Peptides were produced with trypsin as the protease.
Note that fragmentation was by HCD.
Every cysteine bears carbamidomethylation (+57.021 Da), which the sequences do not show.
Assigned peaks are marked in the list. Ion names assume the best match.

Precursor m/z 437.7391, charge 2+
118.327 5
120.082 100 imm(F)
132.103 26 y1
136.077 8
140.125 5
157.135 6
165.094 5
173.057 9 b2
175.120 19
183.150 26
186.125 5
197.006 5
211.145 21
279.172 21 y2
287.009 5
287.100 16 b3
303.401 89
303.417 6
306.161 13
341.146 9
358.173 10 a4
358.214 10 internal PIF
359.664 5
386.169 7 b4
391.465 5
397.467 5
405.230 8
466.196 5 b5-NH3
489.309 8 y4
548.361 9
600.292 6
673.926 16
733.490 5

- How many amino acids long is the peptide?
  The peptide has 8 residues.

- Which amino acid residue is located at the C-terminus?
  L/I, leucine or isoleucine.

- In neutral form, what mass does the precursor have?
  873.464 Da, i.e. (m/z − 1.00728) × 2.

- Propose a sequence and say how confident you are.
  GDNVPIFL - 0.98

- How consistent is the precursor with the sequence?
  Calculated m/z 437.7371 implies an error of +4.6 ppm.

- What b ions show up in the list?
  b2, b3 and b4.

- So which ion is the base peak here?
  The m/z 120.082 peak is imm(F), meaning the immonium ion of phenylalanine.

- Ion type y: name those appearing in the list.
  y1, y2 and y4.